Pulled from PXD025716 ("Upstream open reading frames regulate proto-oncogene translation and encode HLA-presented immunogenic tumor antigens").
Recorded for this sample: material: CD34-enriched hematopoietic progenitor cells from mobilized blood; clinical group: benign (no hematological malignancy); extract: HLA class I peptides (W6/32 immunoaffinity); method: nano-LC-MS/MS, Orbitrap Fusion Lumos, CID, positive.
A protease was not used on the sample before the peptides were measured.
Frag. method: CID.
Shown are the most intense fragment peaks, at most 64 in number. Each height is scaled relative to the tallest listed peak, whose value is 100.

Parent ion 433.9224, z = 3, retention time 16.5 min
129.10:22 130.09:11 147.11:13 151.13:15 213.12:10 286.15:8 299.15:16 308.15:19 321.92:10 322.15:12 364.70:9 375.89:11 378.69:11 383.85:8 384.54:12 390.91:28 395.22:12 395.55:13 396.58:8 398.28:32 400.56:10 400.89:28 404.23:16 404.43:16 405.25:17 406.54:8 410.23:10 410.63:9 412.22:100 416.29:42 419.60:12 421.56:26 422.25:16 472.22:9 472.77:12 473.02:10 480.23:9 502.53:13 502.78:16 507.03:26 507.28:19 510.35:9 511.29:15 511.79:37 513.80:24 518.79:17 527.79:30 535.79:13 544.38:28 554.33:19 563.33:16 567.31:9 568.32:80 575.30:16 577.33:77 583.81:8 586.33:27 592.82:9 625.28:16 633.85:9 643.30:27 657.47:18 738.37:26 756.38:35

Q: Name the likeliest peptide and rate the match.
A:
1. ERHGYIKGIVK [0.99]

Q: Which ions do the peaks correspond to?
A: y1 at 147.11 | y4 at 416.29 | y5 at 544.38 | y6 at 657.47 | y10^3 at 390.91 | b2 at 286.15 | b4 at 480.23 | b5 at 643.30 | b5^2 at 322.15 | b6 at 756.38 | b6^2 at 378.69 | b9^2 at 527.79 | b10^2 at 577.33 | y1-H2O at 129.10 | y1-NH3 at 130.09 | y4-H2O at 398.28 | b5-H2O at 625.28 | b6-H2O at 738.37 | b9-H2O^2 at 518.79 | b10-H2O^2 at 568.32 | a3 at 395.22 | internal YIK at 405.25